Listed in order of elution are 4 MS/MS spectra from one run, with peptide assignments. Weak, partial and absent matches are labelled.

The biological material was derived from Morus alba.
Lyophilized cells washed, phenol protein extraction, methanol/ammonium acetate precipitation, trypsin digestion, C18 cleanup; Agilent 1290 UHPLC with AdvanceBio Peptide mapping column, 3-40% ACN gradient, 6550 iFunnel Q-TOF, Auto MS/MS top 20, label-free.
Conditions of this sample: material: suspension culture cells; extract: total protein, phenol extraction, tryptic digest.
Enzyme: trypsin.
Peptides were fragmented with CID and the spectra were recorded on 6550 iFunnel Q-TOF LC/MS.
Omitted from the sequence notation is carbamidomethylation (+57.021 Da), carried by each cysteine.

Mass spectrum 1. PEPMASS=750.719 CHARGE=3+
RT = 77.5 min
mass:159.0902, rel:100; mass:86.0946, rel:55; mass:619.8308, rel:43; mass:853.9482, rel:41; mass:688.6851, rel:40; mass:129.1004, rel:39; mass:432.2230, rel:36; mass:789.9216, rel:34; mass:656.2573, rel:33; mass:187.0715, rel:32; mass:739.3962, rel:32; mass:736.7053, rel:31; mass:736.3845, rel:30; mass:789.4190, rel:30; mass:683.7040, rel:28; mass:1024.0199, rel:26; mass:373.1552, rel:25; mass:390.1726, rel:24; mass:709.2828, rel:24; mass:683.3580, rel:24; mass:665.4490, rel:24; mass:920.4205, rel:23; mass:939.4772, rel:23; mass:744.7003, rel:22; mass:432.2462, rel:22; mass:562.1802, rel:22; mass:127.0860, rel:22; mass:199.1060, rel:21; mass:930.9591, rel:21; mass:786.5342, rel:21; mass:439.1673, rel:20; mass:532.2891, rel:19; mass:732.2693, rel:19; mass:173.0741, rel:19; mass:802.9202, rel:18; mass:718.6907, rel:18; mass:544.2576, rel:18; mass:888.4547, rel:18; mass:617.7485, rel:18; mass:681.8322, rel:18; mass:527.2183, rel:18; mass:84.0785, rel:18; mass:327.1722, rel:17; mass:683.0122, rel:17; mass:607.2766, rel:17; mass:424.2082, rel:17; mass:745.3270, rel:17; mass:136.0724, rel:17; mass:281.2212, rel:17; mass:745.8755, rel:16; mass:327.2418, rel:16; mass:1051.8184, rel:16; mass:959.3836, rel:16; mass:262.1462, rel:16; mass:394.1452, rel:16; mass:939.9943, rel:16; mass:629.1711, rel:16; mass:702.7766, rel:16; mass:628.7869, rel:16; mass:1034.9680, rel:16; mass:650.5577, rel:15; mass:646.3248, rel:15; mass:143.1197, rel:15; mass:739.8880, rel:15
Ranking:
1) ADWK[+43.0058]ETPAAHVIELDVPGMK: 25%
Fragment matches:
mass:159.0902, rel:100, assignment:Imm-W; mass:86.0946, rel:55, assignment:Imm-L/I; mass:619.8308, rel:43, assignment:none; mass:853.9482, rel:41, assignment:y16(2+); mass:688.6851, rel:40, assignment:none; mass:129.1004, rel:39, assignment:none; mass:432.2230, rel:36, assignment:y4; mass:789.9216, rel:34, assignment:y15(2+)+i; mass:656.2573, rel:33, assignment:b5-NH3; mass:187.0715, rel:32, assignment:b2; mass:739.3962, rel:32, assignment:none; mass:736.7053, rel:31, assignment:none; mass:736.3845, rel:30, assignment:none; mass:789.4190, rel:30, assignment:y15(2+); mass:683.7040, rel:28, assignment:none; mass:1024.0199, rel:26, assignment:y18-NH3(2+); mass:373.1552, rel:25, assignment:b3; mass:390.1726, rel:24, assignment:none; mass:709.2828, rel:24, assignment:none; mass:683.3580, rel:24, assignment:none; mass:665.4490, rel:24, assignment:none; mass:920.4205, rel:23, assignment:none; mass:939.4772, rel:23, assignment:y17(2+); mass:744.7003, rel:22, assignment:prec-H2O(3+); mass:432.2462, rel:22, assignment:none; mass:562.1802, rel:22, assignment:none; mass:127.0860, rel:22, assignment:none; mass:199.1060, rel:21, assignment:none; mass:930.9591, rel:21, assignment:none; mass:786.5342, rel:21, assignment:none; mass:439.1673, rel:20, assignment:none; mass:532.2891, rel:19, assignment:none; mass:732.2693, rel:19, assignment:none; mass:173.0741, rel:19, assignment:none; mass:802.9202, rel:18, assignment:b14(2+); mass:718.6907, rel:18, assignment:none; mass:544.2576, rel:18, assignment:b4; mass:888.4547, rel:18, assignment:y8; mass:617.7485, rel:18, assignment:none; mass:681.8322, rel:18, assignment:b12(2+); mass:527.2183, rel:18, assignment:b4-NH3; mass:84.0785, rel:18, assignment:none; mass:327.1722, rel:17, assignment:none; mass:683.0122, rel:17, assignment:none; mass:607.2766, rel:17, assignment:none; mass:424.2082, rel:17, assignment:none; mass:745.3270, rel:17, assignment:none; mass:136.0724, rel:17, assignment:none; mass:281.2212, rel:17, assignment:none; mass:745.8755, rel:16, assignment:none; mass:327.2418, rel:16, assignment:none; mass:1051.8184, rel:16, assignment:none; mass:959.3836, rel:16, assignment:none; mass:262.1462, rel:16, assignment:none; mass:394.1452, rel:16, assignment:none; mass:939.9943, rel:16, assignment:none; mass:629.1711, rel:16, assignment:none; mass:702.7766, rel:16, assignment:none; mass:628.7869, rel:16, assignment:none; mass:1034.9680, rel:16, assignment:none; mass:650.5577, rel:15, assignment:none; mass:646.3248, rel:15, assignment:y6; mass:143.1197, rel:15, assignment:none; mass:739.8880, rel:15, assignment:none

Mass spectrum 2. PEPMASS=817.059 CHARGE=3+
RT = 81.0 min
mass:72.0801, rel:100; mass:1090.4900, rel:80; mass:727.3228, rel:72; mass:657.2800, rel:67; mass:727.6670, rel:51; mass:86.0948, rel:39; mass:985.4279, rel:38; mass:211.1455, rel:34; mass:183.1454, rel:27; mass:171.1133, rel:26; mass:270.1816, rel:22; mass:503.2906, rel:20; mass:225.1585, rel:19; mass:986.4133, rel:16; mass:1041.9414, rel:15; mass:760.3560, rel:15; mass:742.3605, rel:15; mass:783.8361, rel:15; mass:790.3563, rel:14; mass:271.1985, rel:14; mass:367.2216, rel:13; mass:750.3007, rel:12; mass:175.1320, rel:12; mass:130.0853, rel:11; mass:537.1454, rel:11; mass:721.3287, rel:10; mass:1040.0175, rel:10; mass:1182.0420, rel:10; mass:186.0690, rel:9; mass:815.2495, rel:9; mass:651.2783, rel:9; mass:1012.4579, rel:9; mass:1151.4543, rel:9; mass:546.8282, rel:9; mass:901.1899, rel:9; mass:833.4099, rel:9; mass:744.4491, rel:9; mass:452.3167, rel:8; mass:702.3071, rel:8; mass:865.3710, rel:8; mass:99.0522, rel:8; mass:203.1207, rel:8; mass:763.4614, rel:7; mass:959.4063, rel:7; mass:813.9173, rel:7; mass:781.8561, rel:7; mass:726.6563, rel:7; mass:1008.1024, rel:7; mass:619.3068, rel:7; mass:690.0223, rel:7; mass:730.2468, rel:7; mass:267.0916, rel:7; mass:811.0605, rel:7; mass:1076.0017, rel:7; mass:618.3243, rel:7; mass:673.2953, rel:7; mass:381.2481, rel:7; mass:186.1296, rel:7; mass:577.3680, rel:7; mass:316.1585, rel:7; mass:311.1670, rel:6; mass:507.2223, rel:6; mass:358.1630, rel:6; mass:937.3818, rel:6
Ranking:
1) GLVPLPGSNNESWCQGLDGLASR + a sodium ion in place of a proton (+21.982 Da) (site open): 40%
Fragment matches:
mass:72.0801, rel:100, assignment:Imm-V; mass:1090.4900, rel:80, assignment:y20(2+); mass:727.3228, rel:72, assignment:none; mass:657.2800, rel:67, assignment:none; mass:727.6670, rel:51, assignment:none; mass:86.0948, rel:39, assignment:Imm-L/I; mass:985.4279, rel:38, assignment:y18(2+); mass:211.1455, rel:34, assignment:none; mass:183.1454, rel:27, assignment:none; mass:171.1133, rel:26, assignment:b2; mass:270.1816, rel:22, assignment:b3; mass:503.2906, rel:20, assignment:y5; mass:225.1585, rel:19, assignment:none; mass:986.4133, rel:16, assignment:none; mass:1041.9414, rel:15, assignment:none; mass:760.3560, rel:15, assignment:y21(3+); mass:742.3605, rel:15, assignment:none; mass:783.8361, rel:15, assignment:none; mass:790.3563, rel:14, assignment:none; mass:271.1985, rel:14, assignment:none; mass:367.2216, rel:13, assignment:none; mass:750.3007, rel:12, assignment:none; mass:175.1320, rel:12, assignment:none; mass:130.0853, rel:11, assignment:none; mass:537.1454, rel:11, assignment:none; mass:721.3287, rel:10, assignment:none; mass:1040.0175, rel:10, assignment:none; mass:1182.0420, rel:10, assignment:none; mass:186.0690, rel:9, assignment:none; mass:815.2495, rel:9, assignment:none; mass:651.2783, rel:9, assignment:none; mass:1012.4579, rel:9, assignment:none; mass:1151.4543, rel:9, assignment:none; mass:546.8282, rel:9, assignment:none; mass:901.1899, rel:9, assignment:none; mass:833.4099, rel:9, assignment:none; mass:744.4491, rel:9, assignment:none; mass:452.3167, rel:8, assignment:none; mass:702.3071, rel:8, assignment:none; mass:865.3710, rel:8, assignment:none; mass:99.0522, rel:8, assignment:none; mass:203.1207, rel:8, assignment:none; mass:763.4614, rel:7, assignment:none; mass:959.4063, rel:7, assignment:none; mass:813.9173, rel:7, assignment:none; mass:781.8561, rel:7, assignment:none; mass:726.6563, rel:7, assignment:none; mass:1008.1024, rel:7, assignment:none; mass:619.3068, rel:7, assignment:none; mass:690.0223, rel:7, assignment:none; mass:730.2468, rel:7, assignment:none; mass:267.0916, rel:7, assignment:none; mass:811.0605, rel:7, assignment:prec-H2O(3+); mass:1076.0017, rel:7, assignment:none; mass:618.3243, rel:7, assignment:y6; mass:673.2953, rel:7, assignment:none; mass:381.2481, rel:7, assignment:none; mass:186.1296, rel:7, assignment:none; mass:577.3680, rel:7, assignment:b6; mass:316.1585, rel:7, assignment:y3-NH3; mass:311.1670, rel:6, assignment:none; mass:507.2223, rel:6, assignment:none; mass:358.1630, rel:6, assignment:none; mass:937.3818, rel:6, assignment:none

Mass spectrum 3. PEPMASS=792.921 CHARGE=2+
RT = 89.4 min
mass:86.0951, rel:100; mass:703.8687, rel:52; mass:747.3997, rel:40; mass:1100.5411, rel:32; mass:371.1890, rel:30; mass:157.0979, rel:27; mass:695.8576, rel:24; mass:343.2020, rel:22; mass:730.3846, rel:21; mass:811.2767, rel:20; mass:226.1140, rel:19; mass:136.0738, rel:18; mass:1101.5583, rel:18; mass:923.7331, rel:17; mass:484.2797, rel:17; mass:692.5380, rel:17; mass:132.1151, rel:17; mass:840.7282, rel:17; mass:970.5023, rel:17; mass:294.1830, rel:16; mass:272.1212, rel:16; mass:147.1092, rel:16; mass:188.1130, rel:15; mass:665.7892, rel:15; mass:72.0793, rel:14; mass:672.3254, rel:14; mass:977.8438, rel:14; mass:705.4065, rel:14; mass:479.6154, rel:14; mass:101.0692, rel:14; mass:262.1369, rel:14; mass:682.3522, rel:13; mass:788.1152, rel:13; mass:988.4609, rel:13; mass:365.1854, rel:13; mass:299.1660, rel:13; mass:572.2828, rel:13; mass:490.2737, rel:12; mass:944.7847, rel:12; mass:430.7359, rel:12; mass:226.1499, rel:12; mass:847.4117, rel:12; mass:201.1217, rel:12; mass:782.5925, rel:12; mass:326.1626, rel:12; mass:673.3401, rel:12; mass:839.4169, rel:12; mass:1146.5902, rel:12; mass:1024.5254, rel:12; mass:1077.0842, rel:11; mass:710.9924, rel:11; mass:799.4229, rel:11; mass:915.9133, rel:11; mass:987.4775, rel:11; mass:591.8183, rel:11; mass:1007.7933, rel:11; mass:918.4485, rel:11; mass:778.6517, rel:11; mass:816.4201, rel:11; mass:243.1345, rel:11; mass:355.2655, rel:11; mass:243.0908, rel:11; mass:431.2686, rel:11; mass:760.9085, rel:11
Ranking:
1) GVDVILDSIGASYFK as its M+1 isotope: 99%
PTMs: none
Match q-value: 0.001
Fragment matches:
mass:86.0951, rel:100, assignment:Imm-L/I; mass:703.8687, rel:52, assignment:none; mass:747.3997, rel:40, assignment:none; mass:1100.5411, rel:32, assignment:y10; mass:371.1890, rel:30, assignment:b4; mass:157.0979, rel:27, assignment:b2; mass:695.8576, rel:24, assignment:none; mass:343.2020, rel:22, assignment:none; mass:730.3846, rel:21, assignment:none; mass:811.2767, rel:20, assignment:none; mass:226.1140, rel:19, assignment:none; mass:136.0738, rel:18, assignment:Imm-Y; mass:1101.5583, rel:18, assignment:none; mass:923.7331, rel:17, assignment:none; mass:484.2797, rel:17, assignment:b5; mass:692.5380, rel:17, assignment:none; mass:132.1151, rel:17, assignment:none; mass:840.7282, rel:17, assignment:none; mass:970.5023, rel:17, assignment:none; mass:294.1830, rel:16, assignment:y2; mass:272.1212, rel:16, assignment:b3; mass:147.1092, rel:16, assignment:none; mass:188.1130, rel:15, assignment:none; mass:665.7892, rel:15, assignment:none; mass:72.0793, rel:14, assignment:Imm-V; mass:672.3254, rel:14, assignment:y6; mass:977.8438, rel:14, assignment:none; mass:705.4065, rel:14, assignment:none; mass:479.6154, rel:14, assignment:none; mass:101.0692, rel:14, assignment:none; mass:262.1369, rel:14, assignment:none; mass:682.3522, rel:13, assignment:none; mass:788.1152, rel:13, assignment:none; mass:988.4609, rel:13, assignment:none; mass:365.1854, rel:13, assignment:none; mass:299.1660, rel:13, assignment:none; mass:572.2828, rel:13, assignment:none; mass:490.2737, rel:12, assignment:none; mass:944.7847, rel:12, assignment:none; mass:430.7359, rel:12, assignment:none; mass:226.1499, rel:12, assignment:none; mass:847.4117, rel:12, assignment:none; mass:201.1217, rel:12, assignment:none; mass:782.5925, rel:12, assignment:none; mass:326.1626, rel:12, assignment:none; mass:673.3401, rel:12, assignment:none; mass:839.4169, rel:12, assignment:none; mass:1146.5902, rel:12, assignment:none; mass:1024.5254, rel:12, assignment:none; mass:1077.0842, rel:11, assignment:none; mass:710.9924, rel:11, assignment:none; mass:799.4229, rel:11, assignment:b8; mass:915.9133, rel:11, assignment:none; mass:987.4775, rel:11, assignment:y9; mass:591.8183, rel:11, assignment:none; mass:1007.7933, rel:11, assignment:none; mass:918.4485, rel:11, assignment:none; mass:778.6517, rel:11, assignment:none; mass:816.4201, rel:11, assignment:none; mass:243.1345, rel:11, assignment:none; mass:355.2655, rel:11, assignment:none; mass:243.0908, rel:11, assignment:none; mass:431.2686, rel:11, assignment:none; mass:760.9085, rel:11, assignment:none

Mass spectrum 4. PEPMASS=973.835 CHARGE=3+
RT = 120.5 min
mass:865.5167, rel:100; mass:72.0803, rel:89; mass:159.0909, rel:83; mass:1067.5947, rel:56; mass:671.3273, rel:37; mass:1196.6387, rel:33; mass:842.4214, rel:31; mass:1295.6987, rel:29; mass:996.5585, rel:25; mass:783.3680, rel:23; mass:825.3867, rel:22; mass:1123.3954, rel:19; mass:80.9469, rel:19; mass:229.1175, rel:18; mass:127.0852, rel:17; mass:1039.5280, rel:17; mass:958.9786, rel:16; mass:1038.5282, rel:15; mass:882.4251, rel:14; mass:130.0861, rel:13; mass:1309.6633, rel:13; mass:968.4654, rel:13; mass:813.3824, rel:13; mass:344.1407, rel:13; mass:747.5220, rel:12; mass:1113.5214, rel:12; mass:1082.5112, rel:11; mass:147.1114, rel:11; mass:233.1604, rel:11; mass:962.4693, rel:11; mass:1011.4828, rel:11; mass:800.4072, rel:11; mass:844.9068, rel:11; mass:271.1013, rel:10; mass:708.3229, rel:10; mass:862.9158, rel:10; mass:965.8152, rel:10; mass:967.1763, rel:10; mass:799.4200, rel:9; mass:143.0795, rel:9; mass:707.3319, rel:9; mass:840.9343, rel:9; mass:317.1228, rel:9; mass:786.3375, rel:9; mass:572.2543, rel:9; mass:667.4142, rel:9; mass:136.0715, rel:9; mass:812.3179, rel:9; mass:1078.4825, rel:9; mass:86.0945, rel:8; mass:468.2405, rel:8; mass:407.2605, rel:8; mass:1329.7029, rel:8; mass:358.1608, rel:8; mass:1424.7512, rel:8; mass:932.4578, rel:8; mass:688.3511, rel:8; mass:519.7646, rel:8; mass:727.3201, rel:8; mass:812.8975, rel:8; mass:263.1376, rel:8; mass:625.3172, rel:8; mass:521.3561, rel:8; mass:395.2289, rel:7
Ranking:
1) VDVDELK[+43.0058]PVAAEWEVEAMPTFLFLK: 85%
PTMs: carbamylation on K7
Fragment matches:
mass:865.5167, rel:100, assignment:y7; mass:72.0803, rel:89, assignment:Imm-V; mass:159.0909, rel:83, assignment:Imm-W; mass:1067.5947, rel:56, assignment:y9; mass:671.3273, rel:37, assignment:b6; mass:1196.6387, rel:33, assignment:y10; mass:842.4214, rel:31, assignment:b7; mass:1295.6987, rel:29, assignment:y11; mass:996.5585, rel:25, assignment:y8; mass:783.3680, rel:23, assignment:none; mass:825.3867, rel:22, assignment:b7-NH3; mass:1123.3954, rel:19, assignment:none; mass:80.9469, rel:19, assignment:none; mass:229.1175, rel:18, assignment:internal EV; mass:127.0852, rel:17, assignment:none; mass:1039.5280, rel:17, assignment:y18(2+); mass:958.9786, rel:16, assignment:none; mass:1038.5282, rel:15, assignment:b9; mass:882.4251, rel:14, assignment:none; mass:130.0861, rel:13, assignment:y1-NH3; mass:1309.6633, rel:13, assignment:b12; mass:968.4654, rel:13, assignment:none; mass:813.3824, rel:13, assignment:none; mass:344.1407, rel:13, assignment:none; mass:747.5220, rel:12, assignment:none; mass:1113.5214, rel:12, assignment:none; mass:1082.5112, rel:11, assignment:none; mass:147.1114, rel:11, assignment:y1; mass:233.1604, rel:11, assignment:none; mass:962.4693, rel:11, assignment:b17(2+); mass:1011.4828, rel:11, assignment:none; mass:800.4072, rel:11, assignment:none; mass:844.9068, rel:11, assignment:none; mass:271.1013, rel:10, assignment:none; mass:708.3229, rel:10, assignment:none; mass:862.9158, rel:10, assignment:none; mass:965.8152, rel:10, assignment:none; mass:967.1763, rel:10, assignment:none; mass:799.4200, rel:9, assignment:none; mass:143.0795, rel:9, assignment:internal AA; mass:707.3319, rel:9, assignment:none; mass:840.9343, rel:9, assignment:none; mass:317.1228, rel:9, assignment:none; mass:786.3375, rel:9, assignment:none; mass:572.2543, rel:9, assignment:none; mass:667.4142, rel:9, assignment:y5; mass:136.0715, rel:9, assignment:none; mass:812.3179, rel:9, assignment:none; mass:1078.4825, rel:9, assignment:none; mass:86.0945, rel:8, assignment:Imm-L/I; mass:468.2405, rel:8, assignment:none; mass:407.2605, rel:8, assignment:y3; mass:1329.7029, rel:8, assignment:none; mass:358.1608, rel:8, assignment:internal DEL; mass:1424.7512, rel:8, assignment:y12; mass:932.4578, rel:8, assignment:y16-H2O(2+); mass:688.3511, rel:8, assignment:none; mass:519.7646, rel:8, assignment:none; mass:727.3201, rel:8, assignment:none; mass:812.8975, rel:8, assignment:b14(2+); mass:263.1376, rel:8, assignment:none; mass:625.3172, rel:8, assignment:none; mass:521.3561, rel:8, assignment:none; mass:395.2289, rel:7, assignment:none